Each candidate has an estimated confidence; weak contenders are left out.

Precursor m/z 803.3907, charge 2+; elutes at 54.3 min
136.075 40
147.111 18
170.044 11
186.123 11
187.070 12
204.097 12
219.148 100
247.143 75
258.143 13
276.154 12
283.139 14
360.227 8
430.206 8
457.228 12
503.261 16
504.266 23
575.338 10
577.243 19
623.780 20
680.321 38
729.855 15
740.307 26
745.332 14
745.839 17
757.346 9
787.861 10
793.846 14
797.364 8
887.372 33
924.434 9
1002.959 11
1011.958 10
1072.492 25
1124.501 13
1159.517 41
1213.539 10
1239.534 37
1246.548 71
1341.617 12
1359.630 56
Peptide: FVLSSGKFYGDEEK
Assignment confidence: confident, 99%
Precursor mass error: -3.4 ppm
Bonds covered: 10 of 13
Protein match: Calreticulin (CALR, P27797)
Organism: Homo sapiens
Order not fixed by the main ion series: G6-K7, G10-E12
Assigned peaks:
136.075 40 immonium Y
147.111 18 y1
170.044 11 unknown
186.123 11 internal GK
187.070 12 unknown
204.097 12 unknown
219.148 100 a2
247.143 75 b2
258.143 13 y2-H2O
276.154 12 y2
283.139 14 unknown
360.227 8 b3
430.206 8 unknown
457.228 12 unknown
503.261 16 unknown
504.266 23 unknown
575.338 10 unknown
577.243 19 y5
623.780 20 y11++
680.321 38 y12++
729.855 15 y13++
740.307 26 y6
745.332 14 unknown
745.839 17 unknown
757.346 9 unknown
787.861 10 unknown
793.846 14 unknown
797.364 8 unknown
887.372 33 y7
924.434 9 unknown
1002.959 11 unknown
1011.958 10 unknown
1072.492 25 y9
1124.501 13 unknown
1159.517 41 y10
1213.539 10 unknown
1239.534 37 unknown
1246.548 71 y11
1341.617 12 y12-H2O
1359.630 56 y12

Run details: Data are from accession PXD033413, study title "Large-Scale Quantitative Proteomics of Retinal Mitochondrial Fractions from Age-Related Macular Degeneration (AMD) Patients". In terms of species, the sample is from Homo sapiens. The sample was digested using trypsin. Which instrument? Orbitrap Fusion Lumos.